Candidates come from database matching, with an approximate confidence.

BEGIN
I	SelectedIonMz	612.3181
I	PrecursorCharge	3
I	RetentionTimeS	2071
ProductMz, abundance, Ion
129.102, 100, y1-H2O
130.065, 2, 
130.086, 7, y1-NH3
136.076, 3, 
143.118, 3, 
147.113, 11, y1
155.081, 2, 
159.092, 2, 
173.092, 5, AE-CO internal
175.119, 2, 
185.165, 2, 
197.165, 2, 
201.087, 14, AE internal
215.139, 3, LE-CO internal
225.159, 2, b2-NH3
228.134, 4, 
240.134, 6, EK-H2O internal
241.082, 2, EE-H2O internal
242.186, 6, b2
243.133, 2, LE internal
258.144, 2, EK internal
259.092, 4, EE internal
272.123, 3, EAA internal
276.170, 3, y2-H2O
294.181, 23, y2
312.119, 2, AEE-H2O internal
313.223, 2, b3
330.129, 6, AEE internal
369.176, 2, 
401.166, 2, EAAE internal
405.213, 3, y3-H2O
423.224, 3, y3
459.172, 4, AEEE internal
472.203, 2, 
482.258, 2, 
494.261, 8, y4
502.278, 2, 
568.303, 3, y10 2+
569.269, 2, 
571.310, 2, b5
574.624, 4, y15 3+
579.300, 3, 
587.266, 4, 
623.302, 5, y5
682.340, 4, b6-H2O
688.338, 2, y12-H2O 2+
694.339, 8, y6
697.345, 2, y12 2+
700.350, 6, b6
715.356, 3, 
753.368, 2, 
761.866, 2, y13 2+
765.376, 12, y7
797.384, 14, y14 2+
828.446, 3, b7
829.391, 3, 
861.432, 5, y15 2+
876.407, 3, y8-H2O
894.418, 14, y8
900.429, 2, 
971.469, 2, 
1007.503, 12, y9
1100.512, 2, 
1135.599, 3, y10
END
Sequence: IKAEEEKLEAAEAEFK, probability 99%
Modified residues: none
Precursor mass error: -1.9 ppm
Share of listed intensity explained: 86%
Backbone bonds with an ion: 15 of 15
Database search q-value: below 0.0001
Measured neutral mass: 1833.932 Da

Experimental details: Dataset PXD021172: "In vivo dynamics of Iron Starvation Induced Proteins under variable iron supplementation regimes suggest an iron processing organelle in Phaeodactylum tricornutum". Sample: Phaeodactylum tricornutum. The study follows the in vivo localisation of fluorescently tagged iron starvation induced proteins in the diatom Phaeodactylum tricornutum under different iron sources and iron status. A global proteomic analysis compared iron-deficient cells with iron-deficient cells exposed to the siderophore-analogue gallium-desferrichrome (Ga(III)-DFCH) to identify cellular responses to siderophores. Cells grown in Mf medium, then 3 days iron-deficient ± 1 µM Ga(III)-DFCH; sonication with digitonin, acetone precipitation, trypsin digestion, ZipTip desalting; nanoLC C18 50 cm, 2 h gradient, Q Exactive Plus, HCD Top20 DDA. Proteins were subjected to digestion with trypsin. Tandem mass spectra were obtained on Q Exactive Plus.